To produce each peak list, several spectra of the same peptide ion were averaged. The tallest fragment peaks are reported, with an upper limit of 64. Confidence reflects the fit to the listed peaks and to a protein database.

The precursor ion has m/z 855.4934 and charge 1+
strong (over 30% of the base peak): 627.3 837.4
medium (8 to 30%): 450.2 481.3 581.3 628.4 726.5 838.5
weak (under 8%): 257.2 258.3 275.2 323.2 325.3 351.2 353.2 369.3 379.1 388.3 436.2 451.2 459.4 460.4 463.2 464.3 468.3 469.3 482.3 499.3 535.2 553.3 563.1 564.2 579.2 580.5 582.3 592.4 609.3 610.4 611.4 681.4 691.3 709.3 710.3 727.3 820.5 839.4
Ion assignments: 627.3 = y6; 726.5 = y7; 581.3 = b6; 450.2 = b5-18; 837.4 = p-18; 451.2 = b5-18 isotope; 582.3 = b6 isotope; 628.4 = y6 isotope
Possible identities:
- EVPAAIQK	very strong
Formula: C38H66N10O12 | Matched intensity: 62% | Cleavages seen: 3 of 7 | Protein: Small ribosomal subunit protein uS5 (rpsE, P0A7W1) | Position in protein: 55-62 | Residues whose order the peaks leave open: P3-I6, Q7-K8

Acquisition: Source organism: Escherichia coli. Dissociation method: CID. MS2 resolution: low (0.5 m/z tolerance).